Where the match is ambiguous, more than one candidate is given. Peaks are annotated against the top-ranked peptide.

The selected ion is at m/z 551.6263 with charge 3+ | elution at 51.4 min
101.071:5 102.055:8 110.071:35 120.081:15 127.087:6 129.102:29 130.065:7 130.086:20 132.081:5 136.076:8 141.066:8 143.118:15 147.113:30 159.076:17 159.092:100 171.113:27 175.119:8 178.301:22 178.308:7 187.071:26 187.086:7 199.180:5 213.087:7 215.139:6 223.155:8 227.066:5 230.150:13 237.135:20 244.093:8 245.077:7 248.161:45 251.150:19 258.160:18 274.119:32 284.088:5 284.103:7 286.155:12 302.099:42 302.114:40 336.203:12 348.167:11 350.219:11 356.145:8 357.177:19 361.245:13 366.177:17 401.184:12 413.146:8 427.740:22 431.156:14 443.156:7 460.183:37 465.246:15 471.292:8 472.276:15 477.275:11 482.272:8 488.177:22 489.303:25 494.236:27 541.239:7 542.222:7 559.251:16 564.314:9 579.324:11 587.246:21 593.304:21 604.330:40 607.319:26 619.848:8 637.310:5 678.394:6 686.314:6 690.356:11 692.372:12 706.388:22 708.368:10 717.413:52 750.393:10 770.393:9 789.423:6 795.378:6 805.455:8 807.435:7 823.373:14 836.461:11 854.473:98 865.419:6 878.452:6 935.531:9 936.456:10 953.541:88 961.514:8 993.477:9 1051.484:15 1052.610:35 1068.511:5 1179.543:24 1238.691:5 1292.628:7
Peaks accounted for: immonium Q 101.071 | immonium E 102.055 | immonium H 110.071 | y1-H2O 129.102 | y1-NH3 130.086 | a2 143.118 | y1 147.113 | internal GE-CO 159.076 | immonium W 159.092 | b2 171.113 | internal GE 187.071 | internal LT 215.139 | internal HL-CO 223.155 | internal ED-H2O 227.066 | y2-H2O 230.150 | internal VH 237.135 | internal DQ 244.093 | internal ED 245.077 | y2 248.161 | internal HL 251.150 | internal WV-CO 258.160 | internal DW-CO 274.119 | internal GED-H2O 284.088 | internal WV 286.155 | internal GED 302.099 | internal DW 302.114 | internal VVH 336.203 | internal VHL 350.219 | internal LDQ 357.177 | y3 361.245 | internal HLD 366.177 | internal DWV 401.184 | internal EDW-H2O 413.146 | y7²⁺ 427.740 | internal EDW 431.156 | internal VHLD 465.246 | y4-H2O 471.292 | y4-NH3 472.276 | y8²⁺ 477.275 | internal GEDW 488.177 | y4 489.303 | internal HLDQ 494.236 | y5 604.330 | y10²⁺ 619.848 | y6 717.413 | y13²⁺ 770.393 | y7-H2O 836.461 | y7 854.473 | y8-H2O 935.531 | b8 936.456 | y8 953.541 | y9 1052.610 | y10 1238.691 | b11 1292.628
Call: IGEDWVVHLDQLTK (very strong)
Elemental formula: C75H117N19O23; Calculated mass: 1651.8570 Da; Error: +0.1 ppm; Matched intensity: 71%; Cleavages seen: 12 of 13; Protein: Alpha-1,4 glucan phosphorylase (O3P69_009645, A0AAW0SUC6); Measured neutral mass: 1651.857 Da

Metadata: Sample species: Scylla paramamosain. Protease for the digest: trypsin. MS/MS on Orbitrap Fusion Lumos, fragmentation by HCD.